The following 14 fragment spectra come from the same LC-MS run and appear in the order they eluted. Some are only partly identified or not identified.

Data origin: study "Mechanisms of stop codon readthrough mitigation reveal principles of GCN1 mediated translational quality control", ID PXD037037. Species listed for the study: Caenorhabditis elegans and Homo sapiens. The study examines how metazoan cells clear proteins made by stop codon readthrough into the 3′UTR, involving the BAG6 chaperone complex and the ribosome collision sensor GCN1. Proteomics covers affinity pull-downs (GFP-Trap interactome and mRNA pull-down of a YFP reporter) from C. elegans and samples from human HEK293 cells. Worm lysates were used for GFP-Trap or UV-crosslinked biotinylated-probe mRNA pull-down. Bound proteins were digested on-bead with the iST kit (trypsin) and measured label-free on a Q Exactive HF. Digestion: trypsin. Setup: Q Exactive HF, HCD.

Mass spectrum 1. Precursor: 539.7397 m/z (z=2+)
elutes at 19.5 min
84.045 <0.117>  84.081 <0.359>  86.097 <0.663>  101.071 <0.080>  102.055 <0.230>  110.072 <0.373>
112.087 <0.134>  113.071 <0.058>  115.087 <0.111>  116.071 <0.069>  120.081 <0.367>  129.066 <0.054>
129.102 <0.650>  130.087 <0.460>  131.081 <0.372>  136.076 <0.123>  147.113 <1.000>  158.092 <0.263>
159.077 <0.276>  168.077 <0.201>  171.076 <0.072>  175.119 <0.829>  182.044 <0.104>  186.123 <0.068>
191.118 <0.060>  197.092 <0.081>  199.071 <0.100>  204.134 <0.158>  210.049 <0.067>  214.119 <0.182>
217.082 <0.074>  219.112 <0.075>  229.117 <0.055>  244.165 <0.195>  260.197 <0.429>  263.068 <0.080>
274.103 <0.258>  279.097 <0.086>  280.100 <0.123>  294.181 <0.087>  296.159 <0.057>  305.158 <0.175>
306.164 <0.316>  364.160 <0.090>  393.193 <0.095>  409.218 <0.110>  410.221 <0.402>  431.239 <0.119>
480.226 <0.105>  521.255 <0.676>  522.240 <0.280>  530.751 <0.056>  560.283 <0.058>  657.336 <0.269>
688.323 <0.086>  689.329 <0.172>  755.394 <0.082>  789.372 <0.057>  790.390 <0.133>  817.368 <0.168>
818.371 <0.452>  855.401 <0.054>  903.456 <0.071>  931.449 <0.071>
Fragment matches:
y1: 147.113
y2: 294.181
y3: 431.239
y4: 560.283
y5: 657.336
b2: 159.077
b3: 274.103
y1-18: 129.102
y1-17: 130.087
y7-64: 855.401
a2: 131.081
internal-PEH: 364.160
imm(E-18): 84.045
imm(K-17): 84.081
imm(E): 102.055
imm(H): 110.072
imm(F): 120.081
Sequence: SADM[Oxidation]PEHFK selected as M+1
Match confidence: confident
Mods: oxidation on M4
Backbone bonds with an ion: 7 of 8
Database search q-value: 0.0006

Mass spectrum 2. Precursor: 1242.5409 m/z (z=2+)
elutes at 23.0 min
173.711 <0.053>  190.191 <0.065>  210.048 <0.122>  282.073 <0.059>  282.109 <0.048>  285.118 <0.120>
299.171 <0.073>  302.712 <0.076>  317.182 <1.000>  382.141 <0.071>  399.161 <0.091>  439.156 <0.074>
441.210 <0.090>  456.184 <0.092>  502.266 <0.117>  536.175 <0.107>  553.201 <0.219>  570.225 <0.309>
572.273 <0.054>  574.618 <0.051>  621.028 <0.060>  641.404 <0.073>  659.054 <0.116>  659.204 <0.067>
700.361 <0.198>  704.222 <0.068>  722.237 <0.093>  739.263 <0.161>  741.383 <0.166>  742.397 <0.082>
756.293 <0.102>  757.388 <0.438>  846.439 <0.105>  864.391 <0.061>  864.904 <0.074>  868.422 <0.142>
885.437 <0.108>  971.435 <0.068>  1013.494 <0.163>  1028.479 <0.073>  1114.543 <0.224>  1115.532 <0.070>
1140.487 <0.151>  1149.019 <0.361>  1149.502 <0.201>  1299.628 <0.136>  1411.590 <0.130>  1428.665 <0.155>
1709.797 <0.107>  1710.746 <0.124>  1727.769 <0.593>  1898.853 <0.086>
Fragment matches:
y4: 572.273
y5: 700.361
y6: 757.388
y15: 1710.746
Sequence: EIC[Carbamidomethyl]LC[Carbamidomethyl]PM[Oxidation]SSNSQTSDGKFYDK selected as M+1
Match confidence: possible

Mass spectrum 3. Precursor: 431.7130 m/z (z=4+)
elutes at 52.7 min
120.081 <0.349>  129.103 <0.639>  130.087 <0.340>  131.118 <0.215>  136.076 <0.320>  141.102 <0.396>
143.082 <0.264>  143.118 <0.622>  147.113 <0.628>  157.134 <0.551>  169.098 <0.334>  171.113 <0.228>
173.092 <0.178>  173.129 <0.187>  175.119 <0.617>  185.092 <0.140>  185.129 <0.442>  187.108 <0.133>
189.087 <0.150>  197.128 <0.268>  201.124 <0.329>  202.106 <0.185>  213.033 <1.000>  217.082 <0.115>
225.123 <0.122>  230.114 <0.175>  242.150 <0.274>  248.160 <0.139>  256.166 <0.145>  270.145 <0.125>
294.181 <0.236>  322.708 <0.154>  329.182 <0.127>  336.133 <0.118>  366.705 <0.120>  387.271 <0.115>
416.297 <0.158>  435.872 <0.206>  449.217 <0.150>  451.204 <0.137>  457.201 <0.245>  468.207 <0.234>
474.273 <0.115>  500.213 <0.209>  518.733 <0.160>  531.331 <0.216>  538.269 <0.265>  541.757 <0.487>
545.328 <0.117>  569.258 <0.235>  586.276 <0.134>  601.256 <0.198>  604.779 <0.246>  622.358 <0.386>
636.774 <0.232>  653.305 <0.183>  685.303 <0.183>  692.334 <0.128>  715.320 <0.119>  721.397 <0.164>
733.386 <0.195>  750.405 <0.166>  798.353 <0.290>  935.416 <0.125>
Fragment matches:
y2: 336.133
y3: 449.217
y4: 586.276
y5: 715.320
y7^2: 500.213
y9^2: 601.256
y10^2: 636.774
y11^2: 685.303
y11^3: 457.201
b2: 185.129
b3: 256.166
y4-17: 569.258
y6-64: 798.353
y7-64: 935.416
y7-64^2: 468.207
y10-64^2: 604.779
y11-64^2: 653.305
a2: 157.134
Sequence: LAAVPATTHM[Oxidation]EHLC[Carbamidomethyl]R[Deamidated]
Match confidence: likely

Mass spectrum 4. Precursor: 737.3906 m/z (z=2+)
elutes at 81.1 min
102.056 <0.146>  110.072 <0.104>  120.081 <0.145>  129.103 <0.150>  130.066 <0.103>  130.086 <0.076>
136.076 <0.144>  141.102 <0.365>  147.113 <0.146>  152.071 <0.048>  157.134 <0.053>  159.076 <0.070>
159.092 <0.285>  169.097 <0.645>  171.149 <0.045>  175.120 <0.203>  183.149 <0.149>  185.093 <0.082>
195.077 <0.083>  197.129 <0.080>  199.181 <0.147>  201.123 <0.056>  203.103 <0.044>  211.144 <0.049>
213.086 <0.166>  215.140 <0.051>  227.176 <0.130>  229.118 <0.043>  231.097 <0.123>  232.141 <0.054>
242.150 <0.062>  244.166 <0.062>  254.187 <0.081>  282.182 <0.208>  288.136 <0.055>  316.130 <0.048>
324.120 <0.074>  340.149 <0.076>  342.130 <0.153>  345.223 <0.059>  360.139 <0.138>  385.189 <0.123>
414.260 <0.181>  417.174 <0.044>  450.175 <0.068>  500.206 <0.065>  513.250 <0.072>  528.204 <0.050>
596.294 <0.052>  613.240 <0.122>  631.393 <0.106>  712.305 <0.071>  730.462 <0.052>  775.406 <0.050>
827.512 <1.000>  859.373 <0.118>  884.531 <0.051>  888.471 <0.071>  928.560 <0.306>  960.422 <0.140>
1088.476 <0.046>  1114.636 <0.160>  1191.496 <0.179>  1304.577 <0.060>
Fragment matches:
y1: 175.120
y2: 232.141
y3: 345.223
y5: 631.393
y6: 730.462
y7: 827.512
y7^2: 414.260
y8: 928.560
y9: 1114.636
b2: 231.097
b3: 360.139
b2-18: 213.086
b3-18: 342.130
b4-18: 528.204
a1: 102.056
a2: 203.103
internal-WTP: 385.189
imm(W): 159.092
Sequence: ETEWTPVTK[Carbamidomethyl]LGR
Match confidence: likely

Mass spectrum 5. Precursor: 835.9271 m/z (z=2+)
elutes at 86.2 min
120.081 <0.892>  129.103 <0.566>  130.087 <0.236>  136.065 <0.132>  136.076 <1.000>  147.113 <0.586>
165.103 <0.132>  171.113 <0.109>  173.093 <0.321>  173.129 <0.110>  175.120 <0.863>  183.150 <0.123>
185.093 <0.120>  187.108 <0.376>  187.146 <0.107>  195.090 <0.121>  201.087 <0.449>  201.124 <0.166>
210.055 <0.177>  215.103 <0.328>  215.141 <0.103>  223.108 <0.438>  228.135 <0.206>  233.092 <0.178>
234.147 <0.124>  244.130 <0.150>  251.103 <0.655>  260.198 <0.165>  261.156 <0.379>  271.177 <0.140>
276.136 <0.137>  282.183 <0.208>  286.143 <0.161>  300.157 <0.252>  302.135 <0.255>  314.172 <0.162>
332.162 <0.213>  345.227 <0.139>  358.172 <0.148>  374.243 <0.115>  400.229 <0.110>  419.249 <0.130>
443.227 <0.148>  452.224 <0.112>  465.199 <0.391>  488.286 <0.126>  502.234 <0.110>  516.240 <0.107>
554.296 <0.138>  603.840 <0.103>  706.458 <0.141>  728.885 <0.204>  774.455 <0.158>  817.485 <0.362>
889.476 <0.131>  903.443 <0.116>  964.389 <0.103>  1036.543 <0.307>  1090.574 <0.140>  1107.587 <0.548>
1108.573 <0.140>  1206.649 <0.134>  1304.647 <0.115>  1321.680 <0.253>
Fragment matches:
y1: 147.113
y2: 261.156
y3: 374.243
y4: 488.286
y6: 774.455
y7: 889.476
y8: 1036.543
y9: 1107.587
y9^2: 554.296
y10: 1206.649
y11: 1321.680
b2: 251.103
b4: 465.199
y1-18: 129.103
y1-17: 130.087
y2-17: 244.130
y11-17: 1304.647
b2-18: 233.092
b3-18: 332.162
a2: 223.108
internal-VA: 171.113
internal-SV: 187.108
internal-VD: 215.103
internal-NI: 228.135
internal-DVA: 286.143
internal-SVD: 302.135
internal-VDV: 314.172
internal-TNIN: 443.227
internal-DK[Carbamidomethyl]TN: 516.240
imm(F): 120.081
imm(Y): 136.076
Sequence: YSVDVAFDK[Carbamidomethyl]TNINK
Match confidence: likely

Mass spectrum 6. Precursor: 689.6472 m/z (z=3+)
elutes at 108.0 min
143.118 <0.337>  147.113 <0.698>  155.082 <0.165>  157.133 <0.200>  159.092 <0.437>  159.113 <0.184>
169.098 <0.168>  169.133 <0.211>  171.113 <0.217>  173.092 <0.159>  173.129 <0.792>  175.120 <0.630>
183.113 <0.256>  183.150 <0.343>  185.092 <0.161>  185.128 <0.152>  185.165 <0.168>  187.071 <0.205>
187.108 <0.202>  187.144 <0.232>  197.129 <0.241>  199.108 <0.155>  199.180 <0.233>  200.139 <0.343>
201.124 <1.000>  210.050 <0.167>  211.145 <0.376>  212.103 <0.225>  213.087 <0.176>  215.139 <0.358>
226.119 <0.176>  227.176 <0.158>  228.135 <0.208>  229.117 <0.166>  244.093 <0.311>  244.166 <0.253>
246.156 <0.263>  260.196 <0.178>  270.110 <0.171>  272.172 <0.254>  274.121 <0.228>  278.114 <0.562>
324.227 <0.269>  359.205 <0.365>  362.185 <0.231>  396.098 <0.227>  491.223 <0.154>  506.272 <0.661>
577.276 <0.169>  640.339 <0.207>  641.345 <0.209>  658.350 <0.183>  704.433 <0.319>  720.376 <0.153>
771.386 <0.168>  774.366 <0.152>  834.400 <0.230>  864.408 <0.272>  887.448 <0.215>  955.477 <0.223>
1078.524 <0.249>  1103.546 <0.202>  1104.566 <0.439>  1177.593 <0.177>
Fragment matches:
y1: 175.120
y2: 272.172
y3: 359.205
y4: 506.272
y6: 720.376
b2: 201.124
b2-18: 183.113
a2: 173.129
internal-GGE: 244.093
imm(W): 159.092
Sequence: LSWNSTGENGGENDVFSPR selected as M+1
Match confidence: probable
Mods: none
Backbone bonds with an ion: 6 of 18
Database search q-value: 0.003

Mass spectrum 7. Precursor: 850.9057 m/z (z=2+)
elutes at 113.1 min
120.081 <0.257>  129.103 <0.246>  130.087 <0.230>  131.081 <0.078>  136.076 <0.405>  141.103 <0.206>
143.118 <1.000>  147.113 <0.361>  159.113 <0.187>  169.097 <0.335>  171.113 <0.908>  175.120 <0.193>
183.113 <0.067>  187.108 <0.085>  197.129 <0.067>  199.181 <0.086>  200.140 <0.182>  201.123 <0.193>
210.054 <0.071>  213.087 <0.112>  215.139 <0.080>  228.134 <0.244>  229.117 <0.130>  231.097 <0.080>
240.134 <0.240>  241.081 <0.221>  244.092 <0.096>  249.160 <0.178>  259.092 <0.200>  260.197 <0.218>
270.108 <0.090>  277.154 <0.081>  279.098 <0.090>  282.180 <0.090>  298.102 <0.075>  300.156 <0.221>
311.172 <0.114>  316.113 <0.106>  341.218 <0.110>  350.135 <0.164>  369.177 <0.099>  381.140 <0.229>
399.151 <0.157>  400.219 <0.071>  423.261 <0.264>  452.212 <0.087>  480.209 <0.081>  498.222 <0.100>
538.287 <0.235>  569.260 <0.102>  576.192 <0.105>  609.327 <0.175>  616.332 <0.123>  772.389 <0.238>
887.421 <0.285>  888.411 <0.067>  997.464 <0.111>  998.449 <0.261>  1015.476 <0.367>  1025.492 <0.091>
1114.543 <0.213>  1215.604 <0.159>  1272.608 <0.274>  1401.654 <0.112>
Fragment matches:
y1: 147.113
y2: 260.197
y3: 423.261
y4: 538.287
y5: 609.327
y6: 772.389
y7: 887.421
y8: 1015.476
y9: 1114.543
y11: 1272.608
y12: 1401.654
b2: 171.113
b3: 300.156
y1-18: 129.103
y1-17: 130.087
y8-18: 997.464
y8-17: 998.449
b6-18: 569.260
a2: 143.118
internal-TV-18: 183.113
internal-VQ-28: 200.140
internal-TV: 201.123
internal-VQ: 228.134
internal-VE: 229.117
internal-EE-28: 231.097
internal-EE-18: 241.081
internal-QD: 244.092
internal-YL-28: 249.160
internal-EE: 259.092
internal-YL: 277.154
internal-DY: 279.098
internal-EEG-18: 298.102
internal-EEG: 316.113
internal-DYA: 350.135
imm(Y): 136.076
Sequence: AVEEGTVQDYADYLK
Match confidence: confident
Mods: none
Error: +1.6 ppm
Backbone bonds with an ion: 12 of 14
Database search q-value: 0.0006
Termini: one end was not made by the enzyme

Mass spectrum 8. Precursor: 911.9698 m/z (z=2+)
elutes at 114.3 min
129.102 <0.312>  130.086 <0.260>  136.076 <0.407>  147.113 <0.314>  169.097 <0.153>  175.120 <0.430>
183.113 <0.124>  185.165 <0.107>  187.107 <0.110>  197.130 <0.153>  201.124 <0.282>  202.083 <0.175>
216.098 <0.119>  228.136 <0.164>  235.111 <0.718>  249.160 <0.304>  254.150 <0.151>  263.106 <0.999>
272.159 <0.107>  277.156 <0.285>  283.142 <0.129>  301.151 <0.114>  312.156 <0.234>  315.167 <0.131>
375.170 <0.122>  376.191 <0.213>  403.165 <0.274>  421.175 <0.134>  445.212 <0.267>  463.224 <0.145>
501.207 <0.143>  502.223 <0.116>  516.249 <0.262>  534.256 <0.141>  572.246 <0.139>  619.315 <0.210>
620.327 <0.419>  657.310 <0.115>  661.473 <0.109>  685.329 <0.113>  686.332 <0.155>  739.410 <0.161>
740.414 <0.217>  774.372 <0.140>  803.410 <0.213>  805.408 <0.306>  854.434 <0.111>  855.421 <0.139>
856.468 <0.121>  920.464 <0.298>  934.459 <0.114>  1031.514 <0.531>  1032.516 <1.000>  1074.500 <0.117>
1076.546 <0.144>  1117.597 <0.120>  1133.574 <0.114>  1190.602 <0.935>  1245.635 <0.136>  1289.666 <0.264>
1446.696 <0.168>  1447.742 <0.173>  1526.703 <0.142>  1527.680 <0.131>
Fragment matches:
y1: 147.113
y6: 620.327
y9: 920.464
y11: 1076.546
y12: 1133.574
y13: 1190.602
y14: 1289.666
y16: 1447.742
b2: 263.106
b3: 376.191
b4: 463.224
b5: 534.256
y1-18: 129.102
y1-17: 130.086
y3-18: 315.167
b4-18: 445.212
b5-18: 516.249
a2: 235.111
internal-AVG: 228.136
internal-LSA-18: 254.150
internal-LSA: 272.159
internal-VSN-18: 283.142
internal-VSN: 301.151
Sequence: M[Dioxidation]VLSAVGGGVSNVSSLADK
Match confidence: probable
Mods: dioxidation on M1
Error: +5.9 ppm
Backbone bonds with an ion: 10 of 18
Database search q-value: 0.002

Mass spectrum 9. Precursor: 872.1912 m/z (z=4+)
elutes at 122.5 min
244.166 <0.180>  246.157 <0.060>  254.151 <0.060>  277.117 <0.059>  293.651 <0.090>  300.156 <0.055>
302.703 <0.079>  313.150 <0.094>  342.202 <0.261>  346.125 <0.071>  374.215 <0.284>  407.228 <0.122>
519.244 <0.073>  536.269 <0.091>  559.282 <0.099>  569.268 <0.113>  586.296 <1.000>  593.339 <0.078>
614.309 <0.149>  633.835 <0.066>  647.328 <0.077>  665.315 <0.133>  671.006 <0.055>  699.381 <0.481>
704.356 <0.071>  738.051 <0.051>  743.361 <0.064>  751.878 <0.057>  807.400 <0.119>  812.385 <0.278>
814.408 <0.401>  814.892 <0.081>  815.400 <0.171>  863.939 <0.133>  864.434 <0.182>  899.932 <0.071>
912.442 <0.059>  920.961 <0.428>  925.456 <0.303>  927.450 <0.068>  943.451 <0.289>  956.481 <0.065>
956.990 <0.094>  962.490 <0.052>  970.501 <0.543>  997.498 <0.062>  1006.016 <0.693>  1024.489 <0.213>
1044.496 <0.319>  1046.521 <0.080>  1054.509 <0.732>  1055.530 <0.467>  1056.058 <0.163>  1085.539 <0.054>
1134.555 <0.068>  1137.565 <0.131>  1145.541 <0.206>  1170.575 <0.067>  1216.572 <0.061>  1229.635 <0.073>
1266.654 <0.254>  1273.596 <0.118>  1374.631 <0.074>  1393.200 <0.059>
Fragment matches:
y2: 246.157
y3: 374.215
y5: 586.296
y5^2: 293.651
y6: 699.381
y7: 814.408
y8: 943.451
y9: 1044.496
y10: 1145.541
y11: 1216.572
y12: 1273.596
y13: 1374.631
b6: 593.339
b11: 1024.489
b12: 1137.565
b15^2: 743.361
b16^2: 807.400
b17^2: 863.939
b18^2: 920.961
b18^3: 614.309
b19^2: 970.501
b19^3: 647.328
b20^2: 1006.016
b20^3: 671.006
b21^2: 1055.530
b28^2: 1393.200
y5-17: 569.268
y18-17^2: 927.450
b18-17^2: 912.442
b20-17^2: 997.498
b21-18^2: 1046.521
internal-ADL: 300.156
internal-TED: 346.125
b17^2+i: 864.434
Sequence: LVGVSHGMGADLPNHQLNVAVTGATTEDLPDQAR selected as M+2
Match confidence: confident
Mods: none
Backbone bonds with an ion: 20 of 33
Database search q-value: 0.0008

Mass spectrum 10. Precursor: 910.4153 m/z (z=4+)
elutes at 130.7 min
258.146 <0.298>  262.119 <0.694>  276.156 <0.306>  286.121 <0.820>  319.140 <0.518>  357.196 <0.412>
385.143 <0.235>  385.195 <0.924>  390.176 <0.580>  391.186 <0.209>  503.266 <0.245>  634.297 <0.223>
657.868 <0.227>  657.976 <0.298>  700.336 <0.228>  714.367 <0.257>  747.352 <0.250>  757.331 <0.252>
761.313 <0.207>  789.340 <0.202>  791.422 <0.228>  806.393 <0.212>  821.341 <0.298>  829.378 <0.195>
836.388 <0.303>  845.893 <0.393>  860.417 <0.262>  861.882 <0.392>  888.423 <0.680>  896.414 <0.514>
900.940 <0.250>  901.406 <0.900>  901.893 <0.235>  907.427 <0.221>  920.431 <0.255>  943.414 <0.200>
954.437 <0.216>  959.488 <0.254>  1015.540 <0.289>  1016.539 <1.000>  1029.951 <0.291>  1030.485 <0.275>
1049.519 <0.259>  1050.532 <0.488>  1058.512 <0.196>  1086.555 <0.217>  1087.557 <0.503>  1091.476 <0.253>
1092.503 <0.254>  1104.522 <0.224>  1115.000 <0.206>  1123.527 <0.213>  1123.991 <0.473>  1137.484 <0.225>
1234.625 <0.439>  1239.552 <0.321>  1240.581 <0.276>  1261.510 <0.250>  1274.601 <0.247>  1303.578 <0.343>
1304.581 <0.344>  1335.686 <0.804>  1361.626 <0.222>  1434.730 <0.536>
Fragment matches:
y2: 276.156
y3: 391.186
y7: 821.341
y11: 1303.578
y18^2: 1029.951
y20^2: 1123.991
b2: 262.119
b3: 319.140
b4: 390.176
b5: 503.266
b6: 634.297
y2-18: 258.146
y20-18^2: 1115.000
y11+i: 1304.581
Sequence: NFGAIMNNNLSTITSSDN[Deamidated]TSIHPHFTPM[Oxidation]DADEK selected as M+2
Match confidence: probable
Mods: deamidation on N18 and oxidation on M28
Backbone bonds with an ion: 11 of 32

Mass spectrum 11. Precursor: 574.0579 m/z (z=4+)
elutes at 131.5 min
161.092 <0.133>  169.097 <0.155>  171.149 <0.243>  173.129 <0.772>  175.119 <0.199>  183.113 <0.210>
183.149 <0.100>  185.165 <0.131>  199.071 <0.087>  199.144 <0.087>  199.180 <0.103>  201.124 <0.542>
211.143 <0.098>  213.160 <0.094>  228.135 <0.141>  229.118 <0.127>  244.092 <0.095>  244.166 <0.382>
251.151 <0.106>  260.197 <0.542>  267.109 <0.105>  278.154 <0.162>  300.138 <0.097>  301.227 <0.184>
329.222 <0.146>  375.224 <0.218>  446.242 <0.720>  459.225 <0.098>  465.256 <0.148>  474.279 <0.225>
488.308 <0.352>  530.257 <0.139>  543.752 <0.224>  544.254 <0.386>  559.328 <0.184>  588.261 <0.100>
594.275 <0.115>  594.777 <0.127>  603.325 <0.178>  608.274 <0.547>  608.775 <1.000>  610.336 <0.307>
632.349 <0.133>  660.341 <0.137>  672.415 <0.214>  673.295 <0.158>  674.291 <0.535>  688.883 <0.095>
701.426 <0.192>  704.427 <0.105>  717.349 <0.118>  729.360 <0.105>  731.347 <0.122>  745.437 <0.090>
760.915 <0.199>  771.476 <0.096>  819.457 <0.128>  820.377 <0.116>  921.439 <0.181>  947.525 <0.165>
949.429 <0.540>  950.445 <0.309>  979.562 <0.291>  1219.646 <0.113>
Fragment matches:
y2: 260.197
y7: 745.437
y9: 979.562
y11^2: 632.349
y12^2: 688.883
b3: 228.135
Sequence: GAVTSSDANIIHFPHSALDVIK selected as M+1
Match confidence: probable
Mods: none
Backbone bonds with an ion: 6 of 21
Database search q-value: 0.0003

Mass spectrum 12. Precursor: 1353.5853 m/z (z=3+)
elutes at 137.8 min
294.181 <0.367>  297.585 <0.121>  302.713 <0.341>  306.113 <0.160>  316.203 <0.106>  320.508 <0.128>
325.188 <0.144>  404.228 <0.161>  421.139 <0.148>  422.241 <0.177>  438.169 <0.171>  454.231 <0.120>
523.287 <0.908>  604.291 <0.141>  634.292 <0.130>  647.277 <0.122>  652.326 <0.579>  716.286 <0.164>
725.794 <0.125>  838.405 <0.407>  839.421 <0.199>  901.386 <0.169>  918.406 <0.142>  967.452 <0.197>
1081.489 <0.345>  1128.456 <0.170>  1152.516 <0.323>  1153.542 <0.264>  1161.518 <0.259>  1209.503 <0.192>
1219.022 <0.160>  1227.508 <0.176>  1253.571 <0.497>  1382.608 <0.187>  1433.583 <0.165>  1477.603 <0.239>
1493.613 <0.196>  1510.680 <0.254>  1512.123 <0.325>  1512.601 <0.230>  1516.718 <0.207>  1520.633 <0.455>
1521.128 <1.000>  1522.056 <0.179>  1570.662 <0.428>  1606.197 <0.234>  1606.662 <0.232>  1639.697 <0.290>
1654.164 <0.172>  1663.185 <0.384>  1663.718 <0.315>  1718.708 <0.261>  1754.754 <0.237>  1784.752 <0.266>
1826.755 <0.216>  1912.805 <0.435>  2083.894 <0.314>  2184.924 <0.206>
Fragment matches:
y2: 294.181
y3: 422.241
y4: 523.287
y5: 652.326
y6: 838.405
y7: 967.452
y8: 1081.489
y9: 1152.516
y10: 1253.571
y11: 1382.608
y15: 1826.755
y18: 2083.894
y19: 2184.924
y20^2: 1161.518
y21^2: 1219.022
y25^2: 1477.603
y26^2: 1521.128
y27^2: 1570.662
y28^2: 1606.197
y29^2: 1663.185
y31^2: 1784.752
b9: 918.406
b23^2: 1209.503
y3-18: 404.228
y26-18^2: 1512.123
y26-17^2: 1512.601
y29-18^2: 1654.164
b4-18: 325.188
b7-17: 716.286
b9-17: 901.386
b16-18: 1718.708
internal-GTM[Oxidation]D: 421.139
Sequence: ALGTM[Oxidation]DQNAVSSEWDDHTGISADEQ[Deamidated]ETANEWETQFK selected as M+1
Match confidence: likely
Competing matches: ALGTM[Oxidation]DQNAVSSEWDDHTGISADEQETANEWETQFK selected as M+2 (unlikely)
The extra dalton could be deamidation or an isotope peak.

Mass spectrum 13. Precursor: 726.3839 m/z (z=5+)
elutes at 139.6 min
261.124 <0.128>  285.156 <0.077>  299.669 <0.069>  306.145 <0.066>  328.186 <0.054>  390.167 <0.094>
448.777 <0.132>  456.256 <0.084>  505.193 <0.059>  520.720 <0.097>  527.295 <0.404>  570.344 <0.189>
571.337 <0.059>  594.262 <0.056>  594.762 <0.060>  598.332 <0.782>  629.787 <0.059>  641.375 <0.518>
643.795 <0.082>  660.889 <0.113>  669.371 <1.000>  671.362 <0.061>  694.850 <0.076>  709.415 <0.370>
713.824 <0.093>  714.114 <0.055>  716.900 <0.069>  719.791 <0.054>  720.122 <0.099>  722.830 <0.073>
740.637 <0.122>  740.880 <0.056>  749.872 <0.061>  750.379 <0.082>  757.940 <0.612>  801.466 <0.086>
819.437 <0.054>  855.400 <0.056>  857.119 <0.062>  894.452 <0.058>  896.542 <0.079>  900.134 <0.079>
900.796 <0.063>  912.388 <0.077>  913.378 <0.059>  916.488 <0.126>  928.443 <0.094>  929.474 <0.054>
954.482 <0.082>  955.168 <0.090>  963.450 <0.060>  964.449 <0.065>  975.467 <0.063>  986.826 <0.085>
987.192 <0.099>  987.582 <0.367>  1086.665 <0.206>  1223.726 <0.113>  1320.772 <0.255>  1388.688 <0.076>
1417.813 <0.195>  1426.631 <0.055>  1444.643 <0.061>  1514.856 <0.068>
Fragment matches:
y9: 987.582
y10: 1086.665
y11: 1223.726
y12: 1320.772
y12^2: 660.889
y13: 1417.813
y13^2: 709.415
y14: 1514.856
y14^2: 757.940
y15^2: 801.466
y24^3: 857.119
y25^3: 900.134
y26^3: 954.482
y27^3: 986.826
b4: 456.256
b5: 527.295
b6: 598.332
b6^2: 299.669
b7: 669.371
b9: 929.474
b17^2: 928.443
b14-17: 1426.631
b14-17^2: 713.824
a7: 641.375
internal-PY: 261.124
internal-PYE: 390.167
internal-PYED: 505.193
Sequence: REAVAAAPYEDAQAHQFVASPPPHVSSGLIELIR selected as M+1
Match confidence: probable
Mods: none
Backbone bonds with an ion: 15 of 33
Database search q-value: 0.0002

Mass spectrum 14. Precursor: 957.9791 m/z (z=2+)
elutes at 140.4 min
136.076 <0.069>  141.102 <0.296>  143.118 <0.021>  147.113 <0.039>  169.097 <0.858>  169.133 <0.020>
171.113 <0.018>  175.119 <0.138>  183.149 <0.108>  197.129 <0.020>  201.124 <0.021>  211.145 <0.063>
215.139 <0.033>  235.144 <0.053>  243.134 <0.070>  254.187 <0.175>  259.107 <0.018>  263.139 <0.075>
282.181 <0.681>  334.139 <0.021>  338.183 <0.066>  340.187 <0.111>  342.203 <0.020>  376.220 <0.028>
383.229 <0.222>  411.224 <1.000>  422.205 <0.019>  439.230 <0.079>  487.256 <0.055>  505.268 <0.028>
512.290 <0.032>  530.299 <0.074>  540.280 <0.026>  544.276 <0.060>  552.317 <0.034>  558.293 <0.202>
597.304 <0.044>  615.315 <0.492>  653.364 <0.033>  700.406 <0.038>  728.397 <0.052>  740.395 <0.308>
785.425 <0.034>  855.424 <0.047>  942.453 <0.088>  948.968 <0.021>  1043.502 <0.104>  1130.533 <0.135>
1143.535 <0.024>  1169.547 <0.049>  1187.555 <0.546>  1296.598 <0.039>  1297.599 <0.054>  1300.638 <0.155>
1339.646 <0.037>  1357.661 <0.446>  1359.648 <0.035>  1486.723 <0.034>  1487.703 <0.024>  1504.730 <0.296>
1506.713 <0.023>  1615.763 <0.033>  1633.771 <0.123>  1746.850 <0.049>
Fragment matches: none made
Sequence: none found